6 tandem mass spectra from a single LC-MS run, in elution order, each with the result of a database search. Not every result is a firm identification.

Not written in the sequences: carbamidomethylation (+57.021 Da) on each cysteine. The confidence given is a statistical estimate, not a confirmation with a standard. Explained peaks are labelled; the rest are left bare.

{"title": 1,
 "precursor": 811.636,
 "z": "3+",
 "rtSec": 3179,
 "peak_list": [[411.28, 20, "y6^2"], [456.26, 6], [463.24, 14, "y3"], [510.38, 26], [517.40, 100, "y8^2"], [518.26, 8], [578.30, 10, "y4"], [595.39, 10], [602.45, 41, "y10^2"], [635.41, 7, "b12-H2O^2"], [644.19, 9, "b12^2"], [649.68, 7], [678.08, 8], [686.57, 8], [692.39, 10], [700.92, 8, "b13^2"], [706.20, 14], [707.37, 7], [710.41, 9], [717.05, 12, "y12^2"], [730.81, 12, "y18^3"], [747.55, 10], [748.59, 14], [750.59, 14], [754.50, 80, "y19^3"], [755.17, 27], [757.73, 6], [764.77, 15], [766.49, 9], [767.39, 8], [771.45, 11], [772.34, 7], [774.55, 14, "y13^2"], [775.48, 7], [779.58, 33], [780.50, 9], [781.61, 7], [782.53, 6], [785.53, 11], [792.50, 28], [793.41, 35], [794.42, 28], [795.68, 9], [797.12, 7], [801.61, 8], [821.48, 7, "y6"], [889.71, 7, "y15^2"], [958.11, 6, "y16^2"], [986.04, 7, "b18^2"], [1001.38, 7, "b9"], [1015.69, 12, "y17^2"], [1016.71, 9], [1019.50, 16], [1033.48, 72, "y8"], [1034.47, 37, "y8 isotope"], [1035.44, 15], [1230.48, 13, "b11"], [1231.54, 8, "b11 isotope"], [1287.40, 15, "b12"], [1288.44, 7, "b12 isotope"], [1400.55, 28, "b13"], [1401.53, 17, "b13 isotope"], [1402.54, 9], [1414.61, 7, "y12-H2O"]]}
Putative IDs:
  GDACDHDDDNDGIPDDKDNCR[Methyl]: toss-up, 50%
  GDACDHDDDNDGIPDDKD[Methyl]NCR: long shot, 30%
These differ only in where the modification sits.

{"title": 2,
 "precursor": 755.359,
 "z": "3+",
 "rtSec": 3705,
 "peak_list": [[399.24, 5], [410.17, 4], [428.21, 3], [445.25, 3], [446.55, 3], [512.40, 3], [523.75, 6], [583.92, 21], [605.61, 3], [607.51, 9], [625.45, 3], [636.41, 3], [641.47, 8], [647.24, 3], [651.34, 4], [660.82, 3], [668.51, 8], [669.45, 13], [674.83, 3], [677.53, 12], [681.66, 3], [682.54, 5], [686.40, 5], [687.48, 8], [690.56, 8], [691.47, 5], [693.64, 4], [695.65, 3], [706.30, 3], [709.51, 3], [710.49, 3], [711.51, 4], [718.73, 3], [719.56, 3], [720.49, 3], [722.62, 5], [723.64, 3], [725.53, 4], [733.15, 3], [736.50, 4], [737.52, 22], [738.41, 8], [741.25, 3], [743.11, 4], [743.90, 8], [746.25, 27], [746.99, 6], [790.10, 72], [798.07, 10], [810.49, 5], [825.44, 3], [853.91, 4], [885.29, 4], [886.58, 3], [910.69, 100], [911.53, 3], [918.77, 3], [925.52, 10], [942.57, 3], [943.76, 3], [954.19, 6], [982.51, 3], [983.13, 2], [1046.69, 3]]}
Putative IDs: unknown

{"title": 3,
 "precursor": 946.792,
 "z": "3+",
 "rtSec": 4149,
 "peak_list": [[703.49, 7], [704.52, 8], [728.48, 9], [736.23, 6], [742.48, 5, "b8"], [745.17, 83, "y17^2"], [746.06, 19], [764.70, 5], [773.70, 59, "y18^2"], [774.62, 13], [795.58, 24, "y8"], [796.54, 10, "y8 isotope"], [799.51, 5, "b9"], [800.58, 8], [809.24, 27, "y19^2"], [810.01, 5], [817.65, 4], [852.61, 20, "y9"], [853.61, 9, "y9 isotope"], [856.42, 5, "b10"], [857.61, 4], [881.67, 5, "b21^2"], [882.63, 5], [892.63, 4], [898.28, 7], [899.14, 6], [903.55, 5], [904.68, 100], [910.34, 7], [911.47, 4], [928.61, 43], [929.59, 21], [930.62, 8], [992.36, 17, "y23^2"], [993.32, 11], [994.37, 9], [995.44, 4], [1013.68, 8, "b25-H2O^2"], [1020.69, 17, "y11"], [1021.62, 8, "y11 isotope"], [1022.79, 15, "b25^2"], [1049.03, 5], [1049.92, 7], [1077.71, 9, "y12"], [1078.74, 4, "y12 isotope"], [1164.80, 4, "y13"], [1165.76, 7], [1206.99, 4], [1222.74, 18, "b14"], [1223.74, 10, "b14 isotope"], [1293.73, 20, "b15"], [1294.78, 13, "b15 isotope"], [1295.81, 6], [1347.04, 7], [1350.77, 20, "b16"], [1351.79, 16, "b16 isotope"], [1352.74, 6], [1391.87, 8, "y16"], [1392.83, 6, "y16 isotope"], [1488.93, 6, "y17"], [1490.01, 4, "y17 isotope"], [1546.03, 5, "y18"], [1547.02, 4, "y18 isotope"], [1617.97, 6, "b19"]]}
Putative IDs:
  GAP[Oxidation]GEKGEGGPP[Oxidation]GVAGPP[Oxidation]GGSGPAGPP[Oxidation]GPQGVK: long shot, 30%

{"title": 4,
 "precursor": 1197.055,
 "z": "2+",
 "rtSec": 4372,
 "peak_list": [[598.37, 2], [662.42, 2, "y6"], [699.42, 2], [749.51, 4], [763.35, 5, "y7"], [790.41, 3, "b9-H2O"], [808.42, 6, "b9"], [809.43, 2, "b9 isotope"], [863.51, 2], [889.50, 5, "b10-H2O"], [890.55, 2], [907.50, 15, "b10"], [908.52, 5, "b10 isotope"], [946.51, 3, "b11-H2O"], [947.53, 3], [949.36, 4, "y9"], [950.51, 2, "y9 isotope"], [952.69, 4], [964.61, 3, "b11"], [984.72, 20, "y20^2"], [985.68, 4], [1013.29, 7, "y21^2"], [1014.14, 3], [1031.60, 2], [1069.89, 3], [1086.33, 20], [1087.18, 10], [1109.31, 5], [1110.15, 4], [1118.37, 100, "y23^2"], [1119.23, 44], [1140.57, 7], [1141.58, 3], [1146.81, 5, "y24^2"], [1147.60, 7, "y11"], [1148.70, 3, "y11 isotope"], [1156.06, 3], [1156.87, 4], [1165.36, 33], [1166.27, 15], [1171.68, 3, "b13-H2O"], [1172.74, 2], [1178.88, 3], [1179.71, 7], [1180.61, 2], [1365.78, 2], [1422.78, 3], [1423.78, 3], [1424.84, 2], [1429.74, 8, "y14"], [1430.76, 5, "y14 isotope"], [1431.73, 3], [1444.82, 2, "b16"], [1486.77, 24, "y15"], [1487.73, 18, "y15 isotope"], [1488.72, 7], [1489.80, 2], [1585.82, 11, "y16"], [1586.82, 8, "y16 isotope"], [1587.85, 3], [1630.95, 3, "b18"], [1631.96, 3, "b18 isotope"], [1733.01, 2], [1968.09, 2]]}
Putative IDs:
  TGPP[Oxidation]GP[Oxidation]P[Oxidation]GVVGPQGPTGETGPM[Oxidation]GER: long shot, 25%
  TGPP[Oxidation]GP[Oxidation]P[Oxidation]GVVGPQGPTGETGP[Oxidation]MGER: long shot, 10%
These differ only in where the modification sits.

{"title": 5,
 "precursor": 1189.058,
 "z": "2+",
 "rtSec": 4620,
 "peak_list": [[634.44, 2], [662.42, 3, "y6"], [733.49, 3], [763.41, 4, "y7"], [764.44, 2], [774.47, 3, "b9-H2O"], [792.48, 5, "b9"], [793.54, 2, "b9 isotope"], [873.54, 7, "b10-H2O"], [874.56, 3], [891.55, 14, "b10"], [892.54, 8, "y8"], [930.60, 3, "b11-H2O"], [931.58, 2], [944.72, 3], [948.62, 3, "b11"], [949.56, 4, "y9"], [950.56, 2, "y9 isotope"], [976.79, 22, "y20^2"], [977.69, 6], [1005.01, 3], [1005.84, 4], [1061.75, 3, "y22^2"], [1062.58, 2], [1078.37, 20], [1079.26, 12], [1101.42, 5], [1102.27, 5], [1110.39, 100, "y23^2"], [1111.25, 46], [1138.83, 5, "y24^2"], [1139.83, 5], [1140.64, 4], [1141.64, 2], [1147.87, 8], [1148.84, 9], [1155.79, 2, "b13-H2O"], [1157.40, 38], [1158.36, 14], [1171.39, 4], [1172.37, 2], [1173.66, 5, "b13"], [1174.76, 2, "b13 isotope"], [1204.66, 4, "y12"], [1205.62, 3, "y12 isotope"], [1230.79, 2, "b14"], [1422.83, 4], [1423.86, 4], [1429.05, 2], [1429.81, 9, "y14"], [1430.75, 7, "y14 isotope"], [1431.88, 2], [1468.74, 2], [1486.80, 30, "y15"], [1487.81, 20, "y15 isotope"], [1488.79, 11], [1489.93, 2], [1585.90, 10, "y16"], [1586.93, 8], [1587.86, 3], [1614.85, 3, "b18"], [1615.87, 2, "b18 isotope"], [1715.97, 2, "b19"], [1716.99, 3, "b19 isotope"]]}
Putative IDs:
  TGPP[Oxidation]GPP[Oxidation]GVVGPQGPTGETGPM[Oxidation]GER: toss-up, 45%
  TGPP[Oxidation]GPP[Oxidation]GVVGPQGPTGETGP[Oxidation]MGER: long shot, 20%
These differ only in where the modification sits.

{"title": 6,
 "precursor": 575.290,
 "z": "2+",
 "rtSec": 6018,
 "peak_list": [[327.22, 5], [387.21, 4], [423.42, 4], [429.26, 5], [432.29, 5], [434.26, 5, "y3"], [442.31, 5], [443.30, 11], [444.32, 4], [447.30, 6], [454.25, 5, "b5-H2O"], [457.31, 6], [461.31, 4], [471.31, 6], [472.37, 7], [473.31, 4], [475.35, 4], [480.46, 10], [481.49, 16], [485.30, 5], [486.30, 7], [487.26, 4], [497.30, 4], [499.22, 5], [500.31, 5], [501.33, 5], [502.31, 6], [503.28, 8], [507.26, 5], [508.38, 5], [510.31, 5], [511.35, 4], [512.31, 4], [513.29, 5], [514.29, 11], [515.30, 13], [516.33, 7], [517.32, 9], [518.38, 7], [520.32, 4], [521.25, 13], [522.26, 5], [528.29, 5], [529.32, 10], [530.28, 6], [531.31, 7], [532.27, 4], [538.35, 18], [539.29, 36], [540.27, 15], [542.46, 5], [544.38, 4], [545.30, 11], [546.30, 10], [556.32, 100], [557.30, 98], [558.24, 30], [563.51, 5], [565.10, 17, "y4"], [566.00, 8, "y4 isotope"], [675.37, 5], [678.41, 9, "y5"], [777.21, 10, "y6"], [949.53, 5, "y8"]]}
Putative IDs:
  SLGN[Deamidated]VIMVCR: likely, 65%

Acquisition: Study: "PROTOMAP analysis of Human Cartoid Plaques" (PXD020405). The sample comes from Homo sapiens. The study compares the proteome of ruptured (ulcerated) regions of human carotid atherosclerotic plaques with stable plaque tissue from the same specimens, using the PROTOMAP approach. 100 µg protein extract separated on 10% SDS-PAGE; each lane cut into 22 bands, in-gel trypsin digestion; label-free LC-MS/MS on LTQ or LTQ Orbitrap Velos. Sample conditions: material: carotid atherosclerotic plaque tissue; clinical group: carotid atherosclerosis; method: SDS-PAGE in-gel tryptic digest, label-free LC-MS/MS; fraction: gel band 3. The digest was prepared with trypsin. Fragmented using CID. Fragment masses are of low resolution, good to about 0.5 m/z.